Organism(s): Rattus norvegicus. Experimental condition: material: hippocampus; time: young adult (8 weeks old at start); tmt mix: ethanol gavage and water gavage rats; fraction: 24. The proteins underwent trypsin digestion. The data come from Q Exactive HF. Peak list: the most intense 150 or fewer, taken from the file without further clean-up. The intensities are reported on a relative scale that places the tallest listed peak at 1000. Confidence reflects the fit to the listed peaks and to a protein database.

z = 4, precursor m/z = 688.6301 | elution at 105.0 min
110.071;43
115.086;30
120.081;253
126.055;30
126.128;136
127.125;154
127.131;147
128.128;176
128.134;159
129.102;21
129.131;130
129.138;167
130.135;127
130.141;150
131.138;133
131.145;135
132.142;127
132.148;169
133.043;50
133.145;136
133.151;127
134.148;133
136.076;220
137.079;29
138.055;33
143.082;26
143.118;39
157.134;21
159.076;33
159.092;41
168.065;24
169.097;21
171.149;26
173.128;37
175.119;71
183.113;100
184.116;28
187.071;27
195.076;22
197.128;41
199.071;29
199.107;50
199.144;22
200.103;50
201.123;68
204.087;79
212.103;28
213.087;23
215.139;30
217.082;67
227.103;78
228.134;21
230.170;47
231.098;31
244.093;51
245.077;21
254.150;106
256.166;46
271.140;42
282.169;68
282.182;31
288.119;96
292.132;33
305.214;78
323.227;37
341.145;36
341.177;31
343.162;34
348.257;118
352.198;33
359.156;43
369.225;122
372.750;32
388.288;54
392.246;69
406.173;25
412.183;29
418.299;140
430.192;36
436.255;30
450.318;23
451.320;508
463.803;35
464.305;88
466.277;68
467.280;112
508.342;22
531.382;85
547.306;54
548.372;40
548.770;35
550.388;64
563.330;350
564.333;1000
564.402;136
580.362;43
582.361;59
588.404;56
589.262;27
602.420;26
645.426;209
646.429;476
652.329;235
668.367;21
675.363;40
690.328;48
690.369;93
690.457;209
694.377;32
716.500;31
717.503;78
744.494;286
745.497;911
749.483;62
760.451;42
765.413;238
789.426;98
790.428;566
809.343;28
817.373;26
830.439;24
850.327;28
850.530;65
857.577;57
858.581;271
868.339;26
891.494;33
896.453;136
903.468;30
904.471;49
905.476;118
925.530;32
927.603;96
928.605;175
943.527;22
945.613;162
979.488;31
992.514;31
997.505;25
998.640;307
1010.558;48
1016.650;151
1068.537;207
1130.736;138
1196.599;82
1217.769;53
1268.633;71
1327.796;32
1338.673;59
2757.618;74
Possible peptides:
1. (tmtpro)-ILGGVISAISEAAAQYNPEPPPPR (strong, 90%)
Mods: a TMTpro tag on the N-terminus
Formula: C118[13C]7H200N30[15N]2O37
Calculated mass: 2750.4928 Da
Mass error: -0.5 ppm
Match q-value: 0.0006
Precursor neutral mass: 2750.491 Da
Order not fixed by the main ion series: S7-Y16, P18-E19
Fragment matches: {"175.12": "y1", "369.23": "y3", "466.28": "y4", "563.33": "y5", "282.17": "y5(2+)", "789.43": "y7", "903.47": "y8", "418.30": "b1", "531.38": "b2", "588.40": "b3", "645.43": "b4", "744.49": "b5", "857.58": "b6", "352.20": "y3-NH3", "716.50": "a5", "136.08": "Imm-Y", "305.21": "intact tag", "126.13": "reporter ion", "127.13": "reporter ion", "127.13": "reporter ion", "128.13": "reporter ion", "128.13": "reporter ion", "129.13": "reporter ion", "129.14": "reporter ion", "130.14": "reporter ion", "130.14": "reporter ion", "131.14": "reporter ion", "131.15": "reporter ion", "132.14": "reporter ion", "132.15": "reporter ion", "133.15": "reporter ion", "133.15": "reporter ion", "134.15": "reporter ion", "137.08": "Imm-Y+i"}